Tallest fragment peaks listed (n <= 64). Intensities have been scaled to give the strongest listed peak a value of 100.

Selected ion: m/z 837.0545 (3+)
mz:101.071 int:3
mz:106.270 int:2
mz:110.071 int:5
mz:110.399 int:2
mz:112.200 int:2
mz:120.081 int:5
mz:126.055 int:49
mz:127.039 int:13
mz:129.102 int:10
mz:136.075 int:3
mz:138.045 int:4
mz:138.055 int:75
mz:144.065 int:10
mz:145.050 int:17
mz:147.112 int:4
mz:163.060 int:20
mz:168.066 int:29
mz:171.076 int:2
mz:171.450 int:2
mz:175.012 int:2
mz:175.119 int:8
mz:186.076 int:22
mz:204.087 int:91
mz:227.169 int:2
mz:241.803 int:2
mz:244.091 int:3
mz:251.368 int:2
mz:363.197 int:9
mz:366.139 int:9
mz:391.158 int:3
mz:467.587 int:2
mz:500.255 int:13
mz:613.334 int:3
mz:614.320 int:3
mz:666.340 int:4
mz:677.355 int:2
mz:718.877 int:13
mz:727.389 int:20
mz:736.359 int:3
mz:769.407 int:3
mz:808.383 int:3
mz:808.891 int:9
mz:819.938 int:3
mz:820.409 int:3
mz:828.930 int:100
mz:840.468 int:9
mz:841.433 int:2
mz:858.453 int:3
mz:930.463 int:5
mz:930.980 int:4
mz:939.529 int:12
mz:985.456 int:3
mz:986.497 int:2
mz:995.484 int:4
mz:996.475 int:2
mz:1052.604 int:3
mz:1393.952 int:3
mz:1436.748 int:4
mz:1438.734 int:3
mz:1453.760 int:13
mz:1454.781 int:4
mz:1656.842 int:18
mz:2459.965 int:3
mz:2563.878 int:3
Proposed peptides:
  GN[Glycan:HexNAc2Hex4]ETIVNLIHSTR isolated at M+1 - 90%
Mods: an N-glycan of composition HexNAc2Hex4 on N2 | Calculated monoisotopic mass: 2507.1385 Da | Intensity explained: 67% | Protein: Carboxypeptidase E (CPE, P16870) | Protein's organism: Homo sapiens | Order not fixed by the main ion series: G1-T4, N7-L8, S11-T12
Fragment annotation:
110.071,H immonium
138.055,HexNAc fragment oxonium
144.065,HexNAc fragment oxonium
168.066,HexNAc-2H2O oxonium
175.119,y1
186.076,HexNAc-H2O oxonium
204.087,HexNAc oxonium
244.091,NE internal
363.197,y3
366.139,HexHexNAc oxonium
500.255,y4
613.334,y5
614.320,b6
727.389,Y0²⁺
828.930,Y1²⁺
840.468,y7
841.433,b8
930.463,Y2²⁺
939.529,y8
1052.604,y9
1453.760,Y0
1656.842,Y1

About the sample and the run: Organism(s): Homo sapiens. Sample conditions: material: tumor tissue; clinical group: adamantinomatous craniopharyngioma. Proteolytic enzyme: trypsin. Instrument: Q Exactive Plus, HCD.